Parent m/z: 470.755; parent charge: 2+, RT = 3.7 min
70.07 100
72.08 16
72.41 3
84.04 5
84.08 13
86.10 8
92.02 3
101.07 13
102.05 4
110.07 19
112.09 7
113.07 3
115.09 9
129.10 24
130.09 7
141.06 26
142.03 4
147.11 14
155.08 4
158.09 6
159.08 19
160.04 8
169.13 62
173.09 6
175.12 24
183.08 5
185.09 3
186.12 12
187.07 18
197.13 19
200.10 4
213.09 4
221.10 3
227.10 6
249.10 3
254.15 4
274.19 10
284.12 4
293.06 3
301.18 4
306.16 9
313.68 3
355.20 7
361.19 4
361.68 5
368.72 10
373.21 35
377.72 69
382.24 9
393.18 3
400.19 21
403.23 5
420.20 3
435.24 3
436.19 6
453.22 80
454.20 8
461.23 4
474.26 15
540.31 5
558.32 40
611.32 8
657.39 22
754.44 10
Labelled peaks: 147.11 y1 +K | 373.21 y3 +PE | 558.32 y5 +GK | 657.39 y6 +V | 754.44 y7 +P | 377.72 y7 2+ | 187.07 b2 +AD | 284.12 b3 +P | 129.10 y1-H2O | 130.09 y1-NH3 | 355.20 y3-H2O | 540.31 y5-H2O | 368.72 y7-H2O 2+ | 159.08 a2 | 169.13 internal PV-CO | 185.09 internal DP-CO | 186.12 internal GK | 197.13 internal PV | 213.09 internal DP | 227.10 internal PE | 254.15 internal PVG | 382.24 internal PVGK | 70.07 P immonium | 72.08 V immonium | 84.04 E-H2O immonium | 84.08 K-NH3 immonium | 102.05 E immonium
Ranked matches:
#1 ADPVGKPEK [0.99]
PTMs: none
Calculated mass: 939.5025 Da
Share of listed intensity explained: 61%
Cleavages seen: 5 of 8
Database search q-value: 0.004
Source protein: Putative nitrate ABC transporter, nitrate binding protein NrtA (NITMOv2_1271, A0A0K2GA00)
Residues: 94-102
Organism: Nitrospira moscoviensis
Residues the ladder does not order: A1-D2, G5-K6, P7-E8

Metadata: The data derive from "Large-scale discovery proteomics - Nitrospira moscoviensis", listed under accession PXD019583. Sample origin: Nitrospira moscoviensis. Sample details: run type: fraction series; strain: M-1; genome: NZ_CP011801.1; material: cells; medium: NOB mineral salts medium with nitrite; setting: membrane bioreactor, steady state; extract: soluble protein fraction, high pH reversed-phase fractionated; fraction: high pH fraction 1. The digestion used trypsin. Spectra were acquired on Q Exactive.